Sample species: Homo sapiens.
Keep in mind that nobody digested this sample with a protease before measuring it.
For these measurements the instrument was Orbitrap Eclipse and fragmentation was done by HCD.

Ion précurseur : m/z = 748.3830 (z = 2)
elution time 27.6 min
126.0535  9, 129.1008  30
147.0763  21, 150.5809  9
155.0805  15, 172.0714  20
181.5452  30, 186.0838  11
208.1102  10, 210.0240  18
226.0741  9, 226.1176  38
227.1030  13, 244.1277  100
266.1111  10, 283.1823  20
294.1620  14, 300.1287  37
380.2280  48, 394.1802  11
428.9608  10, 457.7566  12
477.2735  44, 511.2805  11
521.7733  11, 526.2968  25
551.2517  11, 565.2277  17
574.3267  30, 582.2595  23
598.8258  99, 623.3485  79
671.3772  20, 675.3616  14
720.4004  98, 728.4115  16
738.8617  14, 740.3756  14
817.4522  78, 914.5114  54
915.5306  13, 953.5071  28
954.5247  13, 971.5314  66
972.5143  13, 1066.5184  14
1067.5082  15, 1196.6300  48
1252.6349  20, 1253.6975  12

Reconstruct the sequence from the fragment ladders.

Taking the precursor at m/z 748.3830 with its charge of 2+, we get a neutral mass of 1494.751 Da.

y series, C-terminal end first, starting from the mass of water plus a proton (19.018):
y1 147.0763: +128.0585 = Q
y2 244.1277: +97.0514 = P
y(n) 526.2968: +282.1691 = unidentified residues
y(n) 623.3485: +97.0517 = P
y(n) 720.4004: +97.0519 = P
y(n) 817.4522: +97.0518 = P
y(n) 914.5114: +97.0592 = P
y(n) 971.5314: +57.0200 = G
y(n) 1196.6300: +225.0986 = tentatively P + Q, order unknown
The whole peptide (MH+) lies 299.13 above the last y ion, matching unidentified residues

b series, read from the N-terminus, beginning at a proton (1.007):
b2 172.0714: +171.0641 = tentatively G + N, order unknown
b3 300.1287: +128.0573 = Q
b(n) 582.2595: +282.1308 = unidentified residues
b(n) 1067.5082: +485.2487 = unidentified residues
b(n) 1252.6349: +185.1267 = tentatively G + K, order unknown
Taking water and the last b ion from MH+ leaves 225.11 = tentatively P + Q, order unknown

Between the cleavages of b 1067.5082 and y 526.2968, by the precursor mass: 97.04 = P

Combined: <gap 171.0641>Q<gap 225.0986>GPPPPP<gap 185.1267>PQ. These steps give only the mass of each gap.

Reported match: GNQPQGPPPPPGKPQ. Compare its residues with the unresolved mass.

The gap of 171.0641 is GN, calculated 171.064.
The gap of 225.0986 is PQ, calculated 225.111.
The gap of 185.1267 is GK, calculated 185.116.
Calculated mass 1494.758 Da; observed 1494.751 Da.

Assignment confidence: very strong, 99%
Marked peaks:
| m/z | ion |
|---|---|
| 147.08 | y1 |
| 155.08 | internal GP |
| 172.07 | b2 |
| 226.12 | y2-H2O |
| 227.10 | y2-NH3 |
| 244.13 | y2 |
| 300.13 | b3 |
| 380.23 | internal PPGK |
| 457.76 | y9++ |
| 526.30 | y5 |
| 565.23 | b6-NH3 |
| 582.26 | b6 |
| 598.83 | y12++ |
| 623.35 | y6 |
| 720.40 | y7 |
| 817.45 | y8 |
| 914.51 | y9 |
| 971.53 | y10 |
| 1067.51 | b11 |
| 1196.63 | y12 |
| 1252.63 | b13 |